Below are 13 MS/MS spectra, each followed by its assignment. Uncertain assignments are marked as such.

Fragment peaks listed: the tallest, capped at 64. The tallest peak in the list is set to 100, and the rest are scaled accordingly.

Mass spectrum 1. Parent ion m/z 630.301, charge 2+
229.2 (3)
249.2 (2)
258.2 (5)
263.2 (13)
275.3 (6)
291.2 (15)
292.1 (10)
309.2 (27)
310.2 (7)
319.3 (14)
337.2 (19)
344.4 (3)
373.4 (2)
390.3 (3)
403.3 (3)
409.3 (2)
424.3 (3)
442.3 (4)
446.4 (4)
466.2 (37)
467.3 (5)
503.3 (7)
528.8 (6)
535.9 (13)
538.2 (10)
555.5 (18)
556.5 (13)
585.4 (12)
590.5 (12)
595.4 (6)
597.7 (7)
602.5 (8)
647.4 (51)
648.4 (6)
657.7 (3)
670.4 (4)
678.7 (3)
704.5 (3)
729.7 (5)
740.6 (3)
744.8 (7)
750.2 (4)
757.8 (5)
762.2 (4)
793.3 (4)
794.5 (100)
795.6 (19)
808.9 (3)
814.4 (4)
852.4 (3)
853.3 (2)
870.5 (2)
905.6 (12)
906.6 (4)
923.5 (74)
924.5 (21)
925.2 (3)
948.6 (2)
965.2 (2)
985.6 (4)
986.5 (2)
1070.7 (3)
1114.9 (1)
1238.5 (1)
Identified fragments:
ion	m/z
y2	275.3
y3	390.3
y4	503.3
y5	590.5
y6	647.4
y7	794.5
y8	923.5
y9	1070.7
y9 2+	535.9
b2	337.2
b3	466.2
b5	670.4
b7	870.5
b8	985.6
y2-NH3	258.2
y8-H2O	905.6
b2-H2O	319.3
b4-H2O	595.4
b7-H2O	852.4
a2	309.2
a4	585.4
b3 isotope	467.3
y6 isotope	648.4
y7 isotope	795.6
b7-H2O isotope	853.3
y8-H2O isotope	906.6
y8 isotope	924.5
b8 isotope	986.5
Peptide candidates:
1. (ac)-FFEFGSLDQK (0.80)

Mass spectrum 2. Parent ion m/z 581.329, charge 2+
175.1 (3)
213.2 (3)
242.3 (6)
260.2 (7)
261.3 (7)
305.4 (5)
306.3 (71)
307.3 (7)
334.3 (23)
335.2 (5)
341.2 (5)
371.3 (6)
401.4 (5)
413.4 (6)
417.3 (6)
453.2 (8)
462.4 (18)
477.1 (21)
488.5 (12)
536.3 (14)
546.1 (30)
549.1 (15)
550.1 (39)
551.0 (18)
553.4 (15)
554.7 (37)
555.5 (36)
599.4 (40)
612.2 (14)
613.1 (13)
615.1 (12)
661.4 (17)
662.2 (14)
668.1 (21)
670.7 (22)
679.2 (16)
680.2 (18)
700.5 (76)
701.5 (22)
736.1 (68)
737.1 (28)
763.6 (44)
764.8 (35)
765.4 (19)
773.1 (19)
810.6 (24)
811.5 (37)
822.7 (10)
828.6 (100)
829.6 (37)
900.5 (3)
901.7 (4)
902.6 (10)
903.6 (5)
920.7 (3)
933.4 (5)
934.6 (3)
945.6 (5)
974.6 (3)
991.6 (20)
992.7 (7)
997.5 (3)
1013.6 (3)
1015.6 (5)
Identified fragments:
ion	m/z
y2	260.2
y5	599.4
y6	700.5
y7	828.6
y8	991.6
b2	334.3
b3	462.4
b7	902.6
b8	1015.6
y2-H2O	242.3
y3-H2O	371.3
y7-H2O	810.6
y7-NH3	811.5
y8-NH3	974.6
a2	306.3
y6 isotope	701.5
y7 isotope	829.6
b7 isotope	903.6
y8 isotope	992.7
Peptide candidates:
1. (cam)-LYQTPLELK (0.85)

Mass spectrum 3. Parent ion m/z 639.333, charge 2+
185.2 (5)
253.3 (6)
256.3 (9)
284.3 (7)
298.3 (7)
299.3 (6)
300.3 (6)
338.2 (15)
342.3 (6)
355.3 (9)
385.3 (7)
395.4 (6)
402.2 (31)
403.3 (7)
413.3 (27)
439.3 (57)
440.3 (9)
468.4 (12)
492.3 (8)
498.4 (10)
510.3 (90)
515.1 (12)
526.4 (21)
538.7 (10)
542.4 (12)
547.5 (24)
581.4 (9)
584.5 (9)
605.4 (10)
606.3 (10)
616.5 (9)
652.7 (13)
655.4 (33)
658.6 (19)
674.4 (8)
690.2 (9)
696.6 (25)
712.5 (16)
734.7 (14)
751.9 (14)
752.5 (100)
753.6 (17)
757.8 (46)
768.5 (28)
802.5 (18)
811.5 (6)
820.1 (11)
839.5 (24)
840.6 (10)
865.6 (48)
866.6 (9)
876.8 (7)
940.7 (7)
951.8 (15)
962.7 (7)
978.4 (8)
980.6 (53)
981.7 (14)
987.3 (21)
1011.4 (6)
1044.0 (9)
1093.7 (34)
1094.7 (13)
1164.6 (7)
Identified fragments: nothing assigned
Peptide candidates: not identified

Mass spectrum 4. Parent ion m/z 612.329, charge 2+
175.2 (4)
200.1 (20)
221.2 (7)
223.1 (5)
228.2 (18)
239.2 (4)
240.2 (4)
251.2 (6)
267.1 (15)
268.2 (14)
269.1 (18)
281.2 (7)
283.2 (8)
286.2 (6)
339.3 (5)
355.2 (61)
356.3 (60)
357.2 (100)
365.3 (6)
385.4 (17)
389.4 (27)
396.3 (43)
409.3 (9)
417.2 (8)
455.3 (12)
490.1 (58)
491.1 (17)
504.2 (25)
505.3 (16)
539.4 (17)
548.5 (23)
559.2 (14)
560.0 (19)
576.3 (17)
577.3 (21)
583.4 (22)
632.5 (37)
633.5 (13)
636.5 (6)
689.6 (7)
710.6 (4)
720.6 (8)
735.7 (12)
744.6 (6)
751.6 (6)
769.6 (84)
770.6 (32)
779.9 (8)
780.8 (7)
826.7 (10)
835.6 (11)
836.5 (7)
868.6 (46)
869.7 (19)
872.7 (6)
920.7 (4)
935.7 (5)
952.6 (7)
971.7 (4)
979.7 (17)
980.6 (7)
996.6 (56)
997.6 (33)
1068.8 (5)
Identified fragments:
ion	m/z
y1	175.2
y3	389.4
y5	632.5
y6	769.6
y6 2+	385.4
y7	868.6
y8	996.6
y9 2+	548.5
b2	228.2
b4	455.3
b6	720.6
b7	835.6
y6-H2O	751.6
y9-H2O 2+	539.4
b3-NH3	339.3
a2	200.1
y5 isotope	633.5
y6 isotope	770.6
b7 isotope	836.5
y7 isotope	869.7
y8 isotope	997.6
Peptide candidates:
1. (cam)-AVQVHQDTLR (0.85)

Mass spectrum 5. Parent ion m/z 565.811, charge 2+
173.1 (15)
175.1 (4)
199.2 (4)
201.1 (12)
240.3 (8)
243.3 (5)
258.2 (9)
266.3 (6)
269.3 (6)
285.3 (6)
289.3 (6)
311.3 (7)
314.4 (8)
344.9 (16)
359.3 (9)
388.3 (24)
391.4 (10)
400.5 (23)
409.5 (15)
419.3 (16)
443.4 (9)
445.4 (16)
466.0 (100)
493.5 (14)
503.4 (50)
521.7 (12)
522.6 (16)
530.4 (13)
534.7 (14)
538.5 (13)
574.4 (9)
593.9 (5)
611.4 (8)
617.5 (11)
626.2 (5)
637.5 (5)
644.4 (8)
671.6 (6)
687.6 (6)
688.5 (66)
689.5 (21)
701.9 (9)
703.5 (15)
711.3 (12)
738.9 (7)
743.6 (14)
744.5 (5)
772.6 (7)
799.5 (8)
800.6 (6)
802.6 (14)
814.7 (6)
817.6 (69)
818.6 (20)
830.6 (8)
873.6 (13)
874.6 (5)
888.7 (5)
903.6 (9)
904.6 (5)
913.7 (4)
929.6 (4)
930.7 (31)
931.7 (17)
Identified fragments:
ion	m/z
y1	175.1
y2	289.3
y3	388.3
y4	503.4
y5	688.5
y5 2+	344.9
y6	817.6
y6 2+	409.5
y7	930.7
y7 2+	466.0
y8 2+	522.6
b2	201.1
b3	314.4
b4	443.4
b6	743.6
y4-H2O 2+	243.3
y6-H2O	799.5
y7-NH3	913.7
b5-NH3	611.4
a7	814.7
y5 isotope	689.5
b6 isotope	744.5
y6 isotope	818.6
y7 isotope	931.7
Peptide candidates:
1. SLIEK(cam)DVNR (0.70)

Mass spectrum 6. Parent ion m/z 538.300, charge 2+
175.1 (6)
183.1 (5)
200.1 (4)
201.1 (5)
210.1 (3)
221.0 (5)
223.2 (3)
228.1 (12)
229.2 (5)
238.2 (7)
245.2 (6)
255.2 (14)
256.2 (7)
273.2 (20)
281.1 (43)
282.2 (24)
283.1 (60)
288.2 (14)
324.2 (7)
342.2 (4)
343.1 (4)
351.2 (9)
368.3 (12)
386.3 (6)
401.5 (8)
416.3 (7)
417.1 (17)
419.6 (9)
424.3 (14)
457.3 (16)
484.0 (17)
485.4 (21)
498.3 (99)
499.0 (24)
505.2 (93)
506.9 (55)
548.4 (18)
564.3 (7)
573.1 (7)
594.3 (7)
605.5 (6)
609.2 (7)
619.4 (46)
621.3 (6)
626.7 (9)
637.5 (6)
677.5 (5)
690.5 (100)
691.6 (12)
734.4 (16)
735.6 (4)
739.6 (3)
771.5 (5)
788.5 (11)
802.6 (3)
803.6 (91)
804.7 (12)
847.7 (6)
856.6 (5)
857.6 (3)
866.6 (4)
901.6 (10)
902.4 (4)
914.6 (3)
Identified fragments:
ion	m/z
y1	175.1
y2	288.2
y4	548.4
y5	619.4
y6	690.5
y7	803.6
b2	273.2
b3	386.3
b4	457.3
b7	788.5
b8	901.6
b2-H2O	255.2
b3-H2O	368.3
a2	245.2
y6 isotope	691.6
y7 isotope	804.7
b8 isotope	902.4
Peptide candidates:
1. (cam)-NTLAAM(ox)LIR (0.60)

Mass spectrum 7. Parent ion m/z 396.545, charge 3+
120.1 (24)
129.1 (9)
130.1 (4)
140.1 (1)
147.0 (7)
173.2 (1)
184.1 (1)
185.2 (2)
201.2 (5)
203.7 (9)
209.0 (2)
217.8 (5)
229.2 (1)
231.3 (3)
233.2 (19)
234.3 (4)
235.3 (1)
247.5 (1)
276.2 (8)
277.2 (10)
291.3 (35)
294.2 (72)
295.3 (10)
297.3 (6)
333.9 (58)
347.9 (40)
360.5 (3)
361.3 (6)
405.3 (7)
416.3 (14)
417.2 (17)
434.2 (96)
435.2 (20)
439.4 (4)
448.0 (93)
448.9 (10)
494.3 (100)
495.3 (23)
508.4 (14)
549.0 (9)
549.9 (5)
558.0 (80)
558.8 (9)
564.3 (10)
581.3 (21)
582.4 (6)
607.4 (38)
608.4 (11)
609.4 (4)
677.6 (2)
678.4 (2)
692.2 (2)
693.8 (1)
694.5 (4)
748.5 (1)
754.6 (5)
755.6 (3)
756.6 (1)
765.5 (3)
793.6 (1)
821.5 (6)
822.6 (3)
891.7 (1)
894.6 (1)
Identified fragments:
ion	m/z
y1	147.0
y2	294.2
y8	821.5
b4 2+	233.2
b6	607.4
b7	694.5
b7 2+	347.9
y1-H2O	129.1
y2-NH3	277.2
b6 isotope	608.4
Peptide candidates:
1. EHVVAASKAM(ox)K picked at isotope +1 (0.35)

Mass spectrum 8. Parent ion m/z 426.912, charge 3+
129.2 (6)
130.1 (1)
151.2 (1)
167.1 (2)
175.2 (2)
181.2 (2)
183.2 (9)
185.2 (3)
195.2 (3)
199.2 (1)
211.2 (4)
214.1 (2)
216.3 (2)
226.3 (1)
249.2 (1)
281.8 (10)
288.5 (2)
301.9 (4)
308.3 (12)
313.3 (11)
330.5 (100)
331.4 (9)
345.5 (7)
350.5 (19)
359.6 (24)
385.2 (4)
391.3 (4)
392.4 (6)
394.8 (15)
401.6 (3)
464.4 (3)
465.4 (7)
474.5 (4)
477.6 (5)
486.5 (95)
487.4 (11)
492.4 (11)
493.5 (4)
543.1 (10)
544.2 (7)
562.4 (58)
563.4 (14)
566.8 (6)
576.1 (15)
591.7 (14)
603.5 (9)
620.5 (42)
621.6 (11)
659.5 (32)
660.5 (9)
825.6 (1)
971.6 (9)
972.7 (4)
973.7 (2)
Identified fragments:
ion	m/z
y5	465.4
y6	562.4
y6 2+	281.8
y7	659.5
y7 2+	330.5
y10	971.6
y10 2+	486.5
y11 2+	543.1
y12 2+	591.7
b2	195.2
b3	308.3
b5	492.4
b6	620.5
b7 2+	359.6
b12 2+	566.8
y1-H2O	129.2
y4-NH3	391.3
y10-H2O 2+	477.6
b6-H2O 2+	301.9
b7-H2O 2+	350.5
b5 isotope	493.5
y6 isotope	563.4
b6 isotope	621.6
y7 isotope	660.5
y10 isotope	972.7
Peptide candidates:
1. PPIPSKPPGGFGK (0.99)

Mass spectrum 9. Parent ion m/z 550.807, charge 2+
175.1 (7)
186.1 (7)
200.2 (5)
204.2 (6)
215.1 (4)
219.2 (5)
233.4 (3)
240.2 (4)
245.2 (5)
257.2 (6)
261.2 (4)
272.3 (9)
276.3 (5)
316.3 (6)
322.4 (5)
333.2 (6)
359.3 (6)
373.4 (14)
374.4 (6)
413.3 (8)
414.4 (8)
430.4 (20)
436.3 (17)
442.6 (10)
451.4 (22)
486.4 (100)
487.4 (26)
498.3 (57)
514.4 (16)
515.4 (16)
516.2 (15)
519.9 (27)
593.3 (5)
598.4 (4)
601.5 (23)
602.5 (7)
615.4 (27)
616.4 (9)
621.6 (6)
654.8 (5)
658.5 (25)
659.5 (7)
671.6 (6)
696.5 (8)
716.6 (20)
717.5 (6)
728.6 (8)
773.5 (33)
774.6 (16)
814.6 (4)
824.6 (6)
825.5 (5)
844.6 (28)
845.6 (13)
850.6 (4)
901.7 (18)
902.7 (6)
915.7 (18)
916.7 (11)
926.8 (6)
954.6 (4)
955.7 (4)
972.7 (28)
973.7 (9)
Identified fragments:
ion	m/z
y1	175.1
y2	276.3
y3	373.4
y4	486.4
y5	601.5
y6	716.6
y7	844.6
y8	915.7
b1	186.1
b2	257.2
b5	615.4
b6	728.6
b7	825.5
b8	926.8
b2-NH3	240.2
b5-NH3	598.4
y4 isotope	487.4
y5 isotope	602.5
b5 isotope	616.4
y6 isotope	717.5
y7 isotope	845.6
y8 isotope	916.7
Peptide candidates:
1. (cam)-KAKDDLPTR (0.25)
2. K(cam)AKDDLPTR (0.15)
3. KAKD(cam)DLPTR (0.15)
4. KAKDD(cam)LPTR (0.10)
The fragments leave the site open.

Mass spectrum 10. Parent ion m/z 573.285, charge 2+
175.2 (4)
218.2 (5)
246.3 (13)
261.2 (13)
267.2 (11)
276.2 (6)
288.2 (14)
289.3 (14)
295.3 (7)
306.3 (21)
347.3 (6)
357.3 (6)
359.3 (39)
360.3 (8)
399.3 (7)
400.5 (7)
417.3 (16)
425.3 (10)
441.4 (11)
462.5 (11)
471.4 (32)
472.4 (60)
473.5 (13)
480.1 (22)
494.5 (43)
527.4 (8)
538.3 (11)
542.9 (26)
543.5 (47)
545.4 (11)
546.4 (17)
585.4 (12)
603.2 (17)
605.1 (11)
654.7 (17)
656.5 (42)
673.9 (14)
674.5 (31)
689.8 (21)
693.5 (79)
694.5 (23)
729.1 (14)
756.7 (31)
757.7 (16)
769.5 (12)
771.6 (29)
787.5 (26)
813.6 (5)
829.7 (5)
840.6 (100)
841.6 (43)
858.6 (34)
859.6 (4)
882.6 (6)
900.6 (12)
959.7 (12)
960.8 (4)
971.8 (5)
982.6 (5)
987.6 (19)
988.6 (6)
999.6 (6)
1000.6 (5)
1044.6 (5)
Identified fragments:
ion	m/z
y2	218.2
y3	289.3
y4	417.3
y6	693.5
y6 2+	347.3
y7	840.6
y8	987.6
y8 2+	494.5
y9	1044.6
b3	306.3
b9	999.6
y4-H2O	399.3
y4-NH3	400.5
y5-H2O	546.4
b3-H2O	288.2
b9-NH3	982.6
a4	425.3
y6 isotope	694.5
y7 isotope	841.6
y8 isotope	988.6
Peptide candidates:
1. TGFFEFQAAK (0.90)

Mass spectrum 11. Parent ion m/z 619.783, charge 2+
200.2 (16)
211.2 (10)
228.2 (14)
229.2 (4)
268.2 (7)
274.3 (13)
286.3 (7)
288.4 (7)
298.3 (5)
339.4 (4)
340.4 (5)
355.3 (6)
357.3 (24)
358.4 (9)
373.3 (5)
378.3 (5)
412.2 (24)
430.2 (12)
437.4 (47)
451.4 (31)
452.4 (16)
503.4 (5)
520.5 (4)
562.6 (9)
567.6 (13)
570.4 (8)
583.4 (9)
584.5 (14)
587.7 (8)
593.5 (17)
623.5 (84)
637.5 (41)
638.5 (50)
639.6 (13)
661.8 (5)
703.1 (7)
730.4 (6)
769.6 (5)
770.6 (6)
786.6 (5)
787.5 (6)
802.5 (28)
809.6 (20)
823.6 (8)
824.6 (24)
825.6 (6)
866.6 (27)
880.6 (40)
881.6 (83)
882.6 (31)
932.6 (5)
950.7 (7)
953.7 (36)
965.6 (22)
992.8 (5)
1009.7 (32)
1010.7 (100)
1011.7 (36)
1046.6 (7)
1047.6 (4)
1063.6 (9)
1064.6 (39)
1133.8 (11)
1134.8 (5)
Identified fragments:
ion	m/z
y2	274.3
y3	437.4
y4	623.5
y5	809.6
y6	866.6
y7	953.7
b2	286.3
b3	373.3
b4	430.2
b6	802.5
b7	965.6
b8	1064.6
b2-H2O	268.2
b3-H2O	355.3
b4-H2O	412.2
b8-H2O	1046.6
Peptide candidates:
1. (fo)-QESGWWYVR (0.85)

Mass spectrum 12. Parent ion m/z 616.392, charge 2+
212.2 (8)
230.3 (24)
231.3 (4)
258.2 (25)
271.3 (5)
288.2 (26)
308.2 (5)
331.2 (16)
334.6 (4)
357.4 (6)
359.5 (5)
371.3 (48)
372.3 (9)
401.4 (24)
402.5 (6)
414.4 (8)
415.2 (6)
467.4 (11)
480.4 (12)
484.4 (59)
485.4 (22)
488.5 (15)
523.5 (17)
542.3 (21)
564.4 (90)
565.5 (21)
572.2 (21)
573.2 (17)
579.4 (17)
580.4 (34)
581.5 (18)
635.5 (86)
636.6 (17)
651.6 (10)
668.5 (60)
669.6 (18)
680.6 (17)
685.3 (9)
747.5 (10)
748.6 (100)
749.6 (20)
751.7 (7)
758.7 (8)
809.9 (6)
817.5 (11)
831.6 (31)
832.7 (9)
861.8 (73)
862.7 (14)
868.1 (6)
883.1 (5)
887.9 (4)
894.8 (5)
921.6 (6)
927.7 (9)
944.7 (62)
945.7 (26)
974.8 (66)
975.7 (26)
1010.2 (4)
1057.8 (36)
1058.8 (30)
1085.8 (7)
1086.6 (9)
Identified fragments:
ion	m/z
y2	288.2
y3	401.4
y4	564.4
y5	635.5
y6	748.6
y7	861.8
y8	974.8
b2	258.2
b3	371.3
b4	484.4
b6	668.5
b7	831.6
b8	944.7
b9	1057.8
y2-NH3	271.3
b5-H2O	579.4
a2	230.3
b3 isotope	372.3
y3 isotope	402.5
b4 isotope	485.4
y4 isotope	565.5
y5 isotope	636.6
b6 isotope	669.6
y6 isotope	749.6
b7 isotope	832.7
y7 isotope	862.7
b8 isotope	945.7
y8 isotope	975.7
b9 isotope	1058.8
Peptide candidates:
1. (cam)-SLLLLAYLIR (0.70)

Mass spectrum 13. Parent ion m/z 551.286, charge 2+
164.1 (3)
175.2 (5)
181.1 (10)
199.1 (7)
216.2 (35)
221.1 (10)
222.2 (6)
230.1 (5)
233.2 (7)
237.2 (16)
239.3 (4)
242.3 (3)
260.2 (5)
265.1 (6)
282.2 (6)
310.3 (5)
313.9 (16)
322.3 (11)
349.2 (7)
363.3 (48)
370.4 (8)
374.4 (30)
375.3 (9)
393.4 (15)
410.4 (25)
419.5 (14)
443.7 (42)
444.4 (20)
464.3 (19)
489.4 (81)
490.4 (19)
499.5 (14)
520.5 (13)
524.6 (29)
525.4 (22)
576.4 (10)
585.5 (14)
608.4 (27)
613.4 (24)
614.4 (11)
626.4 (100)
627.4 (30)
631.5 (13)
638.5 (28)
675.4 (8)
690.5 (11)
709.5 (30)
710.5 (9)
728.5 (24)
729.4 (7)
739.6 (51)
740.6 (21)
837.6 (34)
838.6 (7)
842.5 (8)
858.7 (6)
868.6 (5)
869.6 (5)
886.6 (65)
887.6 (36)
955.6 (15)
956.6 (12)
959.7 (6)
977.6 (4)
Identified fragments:
ion	m/z
y2	260.2
y3	374.4
y4	489.4
y5	626.4
y5 2+	313.9
y6	739.6
y6 2+	370.4
y7	886.6
y7 2+	443.7
b2	216.2
b3	363.3
b5	613.4
b6	728.5
b7	842.5
b8	955.6
y2-H2O	242.3
y5-H2O	608.4
y7-H2O	868.6
b2-NH3	199.1
a5	585.5
y3 isotope	375.3
y4 isotope	490.4
b5 isotope	614.4
y5 isotope	627.4
b6 isotope	729.4
y6 isotope	740.6
y7 isotope	887.6
Peptide candidates:
1. SQFIHN(deam)NLK (0.90)
2. SQFIHNN(deam)LK (0.05)
The fragments leave the site open.

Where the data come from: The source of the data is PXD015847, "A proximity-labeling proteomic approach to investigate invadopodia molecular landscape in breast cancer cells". The sample originates from Homo sapiens. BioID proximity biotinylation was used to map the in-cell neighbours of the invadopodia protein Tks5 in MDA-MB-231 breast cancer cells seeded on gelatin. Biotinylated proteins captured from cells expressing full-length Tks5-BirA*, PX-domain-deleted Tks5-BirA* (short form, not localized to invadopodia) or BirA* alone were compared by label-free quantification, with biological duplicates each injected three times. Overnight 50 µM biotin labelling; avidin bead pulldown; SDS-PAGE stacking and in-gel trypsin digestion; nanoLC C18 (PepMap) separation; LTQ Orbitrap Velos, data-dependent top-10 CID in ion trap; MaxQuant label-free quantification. Proteolysis: trypsin. Data were collected on LTQ Orbitrap Velos. Low-resolution MS/MS; allow 0.5 m/z on fragment masses.